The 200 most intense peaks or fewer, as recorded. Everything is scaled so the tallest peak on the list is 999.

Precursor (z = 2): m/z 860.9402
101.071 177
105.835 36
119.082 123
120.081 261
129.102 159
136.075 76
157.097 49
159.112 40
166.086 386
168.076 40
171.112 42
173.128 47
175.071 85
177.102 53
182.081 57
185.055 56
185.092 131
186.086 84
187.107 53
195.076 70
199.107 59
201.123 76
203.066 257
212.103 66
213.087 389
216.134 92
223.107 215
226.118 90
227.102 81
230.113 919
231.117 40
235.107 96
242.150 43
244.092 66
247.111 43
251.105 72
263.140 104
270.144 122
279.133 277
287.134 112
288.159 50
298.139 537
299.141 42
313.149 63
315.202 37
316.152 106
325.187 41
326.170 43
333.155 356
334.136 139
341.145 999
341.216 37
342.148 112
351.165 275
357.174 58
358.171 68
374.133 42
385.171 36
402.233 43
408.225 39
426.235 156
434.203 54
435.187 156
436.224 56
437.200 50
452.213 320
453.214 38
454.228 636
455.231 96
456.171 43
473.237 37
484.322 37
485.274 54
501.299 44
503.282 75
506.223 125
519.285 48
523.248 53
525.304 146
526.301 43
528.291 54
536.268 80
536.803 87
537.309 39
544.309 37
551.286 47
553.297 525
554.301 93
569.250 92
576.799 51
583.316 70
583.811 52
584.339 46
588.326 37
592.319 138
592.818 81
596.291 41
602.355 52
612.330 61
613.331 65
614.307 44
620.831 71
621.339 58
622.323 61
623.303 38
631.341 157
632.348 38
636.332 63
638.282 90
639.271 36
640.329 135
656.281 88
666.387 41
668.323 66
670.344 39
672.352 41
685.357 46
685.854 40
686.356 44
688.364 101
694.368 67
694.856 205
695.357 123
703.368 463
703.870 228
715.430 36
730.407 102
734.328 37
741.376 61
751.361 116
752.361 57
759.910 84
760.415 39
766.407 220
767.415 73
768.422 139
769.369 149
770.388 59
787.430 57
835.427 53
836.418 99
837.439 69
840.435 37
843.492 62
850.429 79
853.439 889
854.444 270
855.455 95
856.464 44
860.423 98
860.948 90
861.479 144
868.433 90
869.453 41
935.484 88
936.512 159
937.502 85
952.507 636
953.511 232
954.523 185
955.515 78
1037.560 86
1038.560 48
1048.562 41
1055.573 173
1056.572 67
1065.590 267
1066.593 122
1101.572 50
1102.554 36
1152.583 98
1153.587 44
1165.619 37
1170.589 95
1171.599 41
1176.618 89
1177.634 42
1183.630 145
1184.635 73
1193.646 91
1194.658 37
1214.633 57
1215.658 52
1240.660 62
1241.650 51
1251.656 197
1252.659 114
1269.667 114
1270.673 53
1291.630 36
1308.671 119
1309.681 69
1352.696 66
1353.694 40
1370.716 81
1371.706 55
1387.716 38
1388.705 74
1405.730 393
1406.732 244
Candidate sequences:
#1 DSLPDQLVSKSVTQGF (prob. 99%)
Calculated mass: 1719.8679 Da
Precursor error: -1.2 ppm
Intensity explained: 68%
Bonds covered: 13 of 15
Order not fixed by the main ion series: D1-S2, K10-S11
Matched peaks:
  341.145 int PDQ
  230.113 int TQ
  853.439 y(8)
  454.228 int LPDQ
  952.507 y(9)
  298.139 b(3)-H2O
  553.297 int PDQLV
  703.368 y(13) 2+
  1405.730 y(13)
  213.087 int PD
  166.086 y(1)
  333.155 y(3)-H2O
  452.213 y(4)
  351.165 y(3)
  854.444 y(8) M+1
  1065.590 y(10)
  120.081 Imm-F
  203.066 b(2)
  1406.732 y(13) M+1
  953.511 y(9) M+1
  703.870 y(13) 2+ M+1
  766.407 y(7)
  223.107 y(2)
  694.856 y(13)-NH3 2+
  1251.656 b(12)-H2O
  101.071 Imm-Q
  435.187 y(4)-NH3
  769.369 b(7)
  334.136 y(3)-NH3
  640.329 int PDQLVS
  185.092 int PD-CO
  695.357 y(13)-NH3 2+ M+1
  1066.593 y(10) M+1
  1308.671 y(12)
  751.361 b(7)-H2O
  1269.667 b(12)
  1252.659 b(12)-H2O M+1
  342.148 int PDQ M+1
  287.134 int TQG
  316.152 b(3)
  836.418 y(8)-NH3
  1152.583 b(11)-H2O
  455.231 int LPDQ M+1
  1170.589 b(11)
  855.455 y(8) M+2
  554.301 int PDQLV M+1
  216.134 int SK
  1193.646 y(11)
  638.282 b(6)-H2O
  868.433 b(8)
  1176.618 y(11)-NH3
  935.484 y(9)-NH3
  656.281 b(6)
  175.071 a(2)
  759.910 y(14) 2+
  186.086 int QG
  1370.716 b(13)
  850.429 b(8)-H2O
  201.123 int SL
  1388.705 y(13)-NH3
  767.415 y(7) M+1
  1309.681 y(12) M+1
  694.368 y(13)-H2O 2+
  1352.696 b(13)-H2O
  212.103 int TQ-H2O
  244.092 int DQ
  741.376 b(14)-NH3 2+
  357.174 int DQL
  752.361 b(7)-H2O M+1
  185.055 b(2)-H2O
  434.203 y(4)-H2O
  187.107 int VS
  1270.673 b(12) M+1
  835.427 y(8)-H2O
  576.799 b(11)-H2O 2+
  551.286 y(5)
  173.128 int SL-CO
  856.464 y(8) M+3
  1153.587 b(11)-H2O M+1
  242.150 int QL
  402.233 int VSKS
  326.170 int LPD
  299.141 b(3)-H2O M+1
  1048.562 y(10)-NH3
  1171.599 b(11) M+1
  231.117 int TQ M+1
  1353.694 b(13)-H2O M+1
  159.112 int VS-CO
  760.415 y(14) 2+ M+1
  453.214 y(4) M+1
  1387.716 y(13)-H2O
  1194.658 y(11) M+1
  588.326 y(11)-H2O 2+
  341.216 int QLV
  315.202 int VSK

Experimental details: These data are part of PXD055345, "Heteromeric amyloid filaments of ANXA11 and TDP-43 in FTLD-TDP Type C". Source species: Homo sapiens. Recorded for this sample: material: prefrontal cortex, sarkosyl-insoluble filament extract; clinical group: FTLD-TDP type C; extract: sarkosyl-insoluble, chymotrypsin digest; fraction: 4. Enzyme: chymotrypsin. The peptide ions were fragmented by HCD; the mass spectrometer was Q Exactive Plus.